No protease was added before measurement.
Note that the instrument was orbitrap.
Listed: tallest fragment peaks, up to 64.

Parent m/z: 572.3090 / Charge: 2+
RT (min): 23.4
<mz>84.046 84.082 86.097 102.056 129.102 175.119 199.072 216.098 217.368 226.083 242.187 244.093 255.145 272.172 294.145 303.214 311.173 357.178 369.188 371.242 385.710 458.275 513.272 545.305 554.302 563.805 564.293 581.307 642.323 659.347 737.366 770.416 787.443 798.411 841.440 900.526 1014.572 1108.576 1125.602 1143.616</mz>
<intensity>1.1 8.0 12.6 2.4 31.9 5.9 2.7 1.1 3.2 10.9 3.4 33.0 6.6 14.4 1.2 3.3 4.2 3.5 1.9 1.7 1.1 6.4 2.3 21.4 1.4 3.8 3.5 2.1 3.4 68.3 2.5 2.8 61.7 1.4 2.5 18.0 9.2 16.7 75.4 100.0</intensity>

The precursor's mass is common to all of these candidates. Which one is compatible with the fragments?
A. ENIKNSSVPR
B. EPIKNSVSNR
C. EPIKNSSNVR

Choice A (ENIKNSSVPR).

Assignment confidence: secure
Labelled peaks: 175.119 y1; 272.172 y2; 371.242 y3; 458.275 y4; 545.305 y5; 659.347 y6; 787.443 y7; 900.526 y8; 1014.572 y9; 244.093 b2; 357.178 b3; 255.145 y2-NH3; 642.323 y6-NH3; 770.416 y7-NH3; 385.710 y7-NH3^2; 226.083 b2-H2O; 581.307 b5-H2O; 102.056 a1; 216.098 a2; 1143.616 precursor; 242.187 internal-IK; 84.046 Imm-E-H2O; 84.082 Imm-K-NH3; 86.097 Imm-L/I